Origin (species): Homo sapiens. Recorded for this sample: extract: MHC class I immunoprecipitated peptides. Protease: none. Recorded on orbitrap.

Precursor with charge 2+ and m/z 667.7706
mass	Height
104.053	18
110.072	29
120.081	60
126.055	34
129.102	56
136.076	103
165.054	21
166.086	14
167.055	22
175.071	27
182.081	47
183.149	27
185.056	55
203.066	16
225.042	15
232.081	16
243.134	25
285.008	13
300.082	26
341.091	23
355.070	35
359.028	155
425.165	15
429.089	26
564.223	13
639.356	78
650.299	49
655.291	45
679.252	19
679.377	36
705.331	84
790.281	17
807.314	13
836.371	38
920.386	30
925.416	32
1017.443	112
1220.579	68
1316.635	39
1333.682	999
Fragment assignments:
  1017.443 y8
  136.076 imm(Y)
  705.331 internal PLQDHN
  185.056 b2-H2O
  182.081 y1
  920.386 y7
  110.072 imm(H)
  175.071 a2
  300.082 b3-H2O
  679.252 y5
  104.053 imm(M)
  790.281 y6-NH3
  203.066 b2
  564.223 y4
  807.314 y6
Peptide: DSDPLQDHNMY
Confidence: 99%
Molecular formula: C55H79N15O22S | Monoisotopic mass: 1333.5245 Da | Error: +1.6 ppm | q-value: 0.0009 | Species: Homo sapiens | Neutral mass: 1333.527 Da | Residues whose order the peaks leave open: D1-S2, H8-M10